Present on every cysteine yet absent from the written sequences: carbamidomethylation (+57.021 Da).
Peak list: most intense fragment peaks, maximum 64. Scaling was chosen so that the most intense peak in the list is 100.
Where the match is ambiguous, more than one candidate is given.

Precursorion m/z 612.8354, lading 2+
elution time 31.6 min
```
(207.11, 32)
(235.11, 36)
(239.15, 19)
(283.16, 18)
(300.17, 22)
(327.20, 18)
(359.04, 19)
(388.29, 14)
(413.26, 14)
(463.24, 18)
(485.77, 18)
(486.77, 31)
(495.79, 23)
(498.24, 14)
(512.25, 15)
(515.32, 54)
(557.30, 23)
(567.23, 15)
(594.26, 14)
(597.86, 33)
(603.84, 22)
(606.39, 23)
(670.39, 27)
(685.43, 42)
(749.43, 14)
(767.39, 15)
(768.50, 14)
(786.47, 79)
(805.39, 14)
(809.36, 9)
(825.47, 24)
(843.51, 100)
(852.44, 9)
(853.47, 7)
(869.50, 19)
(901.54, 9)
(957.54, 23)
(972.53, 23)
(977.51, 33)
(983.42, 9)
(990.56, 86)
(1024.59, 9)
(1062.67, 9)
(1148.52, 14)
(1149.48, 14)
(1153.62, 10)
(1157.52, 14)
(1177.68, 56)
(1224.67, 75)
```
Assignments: 843.51 y(9); 990.56 y(10); 786.47 y(8); 1224.67 precursor; 515.32 y(5); 685.43 y(7); 235.11 b(2); 207.11 a(2); 486.77 y(10)-H2O^2; 825.47 y(9)-H2O; 972.53 y(10)-H2O; 495.79 y(10)^2; 603.84 precursor-H2O^2; 767.39 b(8); 1153.62 y(11)
Proposed peptide: AYFGTGLGIAVR
How sure: almost certain, 99%
Alternatives: none in contention
Chemical formula: C57H89N15O15; Calculated mass: 1223.6663 Da; Intensity explained: 52%

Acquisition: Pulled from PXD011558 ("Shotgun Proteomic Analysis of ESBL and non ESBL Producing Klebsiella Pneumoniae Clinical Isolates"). The sample under study is from Klebsiella pneumoniae subsp. pneumoniae KP5-1. The enzyme used for digestion was trypsin. Instrument used: TripleTOF 5600.